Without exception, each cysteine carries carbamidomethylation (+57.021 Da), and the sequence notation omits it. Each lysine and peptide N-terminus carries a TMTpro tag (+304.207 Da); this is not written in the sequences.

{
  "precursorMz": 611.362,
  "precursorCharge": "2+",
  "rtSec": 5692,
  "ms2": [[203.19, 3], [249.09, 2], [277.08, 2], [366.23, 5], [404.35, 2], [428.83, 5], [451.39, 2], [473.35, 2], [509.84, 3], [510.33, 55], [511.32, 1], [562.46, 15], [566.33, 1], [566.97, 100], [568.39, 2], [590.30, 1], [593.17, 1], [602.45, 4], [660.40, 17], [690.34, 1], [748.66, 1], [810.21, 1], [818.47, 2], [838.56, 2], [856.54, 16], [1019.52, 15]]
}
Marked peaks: 203.19: y_2; 366.23: y_3; 562.46: y_5; 818.47: y_9; 404.35: b_1; 660.40: b_5; 856.54: b_7; 1019.52: b_8; 838.56: b_7-H2O; 602.45: precursor-H2O++
Call: VGAGAPVYLA (prob. 99%)
PTMs: only the fixed ones
Molecular formula: C51[13C]7H93N11[15N]2O15
Matched intensity: 31%
Backbone bonds with an ion: 4 of 9
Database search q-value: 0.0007
Cleavage: one end was not made by the enzyme

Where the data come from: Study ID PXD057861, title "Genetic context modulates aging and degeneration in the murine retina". The sample is from Mus musculus. Experimental condition: material: retina; mixed conditions: nine mouse strains at 4, 12 and 18 months, both sexes, plus pooled carrier channel. Digestion: trypsin. Fragmentation was carried out by CID, with Orbitrap Eclipse as the instrument. MS2 resolution: low (0.5 m/z tolerance).